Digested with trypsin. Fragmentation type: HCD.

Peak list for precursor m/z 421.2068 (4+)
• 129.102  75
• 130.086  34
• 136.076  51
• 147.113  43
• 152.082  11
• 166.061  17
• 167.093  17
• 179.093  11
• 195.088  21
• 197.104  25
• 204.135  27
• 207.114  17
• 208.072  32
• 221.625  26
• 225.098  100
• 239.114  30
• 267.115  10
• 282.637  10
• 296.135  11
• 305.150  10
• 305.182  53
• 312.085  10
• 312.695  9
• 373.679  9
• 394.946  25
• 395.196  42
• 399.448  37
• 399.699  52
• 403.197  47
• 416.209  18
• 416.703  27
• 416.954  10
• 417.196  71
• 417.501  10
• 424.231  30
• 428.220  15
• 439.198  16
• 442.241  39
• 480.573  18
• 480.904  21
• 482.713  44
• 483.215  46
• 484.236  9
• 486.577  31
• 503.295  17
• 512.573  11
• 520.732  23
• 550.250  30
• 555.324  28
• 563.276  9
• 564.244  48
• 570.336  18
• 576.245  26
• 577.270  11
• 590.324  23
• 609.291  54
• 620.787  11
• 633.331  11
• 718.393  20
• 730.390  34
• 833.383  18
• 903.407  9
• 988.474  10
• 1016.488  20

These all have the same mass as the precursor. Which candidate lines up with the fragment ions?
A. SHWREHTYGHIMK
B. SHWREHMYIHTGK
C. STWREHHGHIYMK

The answer is B. Matched b and y ions stand at 6 for A, 15 for B and 2 for C.

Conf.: 0.99
Identified fragments:
- 147.11: y1
- 204.14: y2
- 305.18: y3
- 442.24: y4
- 221.63: y4^2
- 555.32: y5
- 718.39: y6
- 486.58: y11^3
- 399.45: y12^4
- 225.10: b2
- 833.38: b6
- 417.20: b6^2
- 482.71: b7^2
- 564.24: b8^2
- 620.79: b9^2
- 512.57: b12^3
- 129.10: y1-H2O
- 130.09: y1-NH3
- 424.23: y4-H2O
- 416.21: y7-H2O^2
- 550.25: b4-NH3
- 197.10: a2
- 416.70: precursor-H2O^4
- 416.95: precursor-NH3^4
- 239.11: int HT
- 296.14: int HTG
- 609.29: int HWRE
- 136.08: imm Y
- 399.70: y12^4 iso1
- 483.22: b7^2 iso1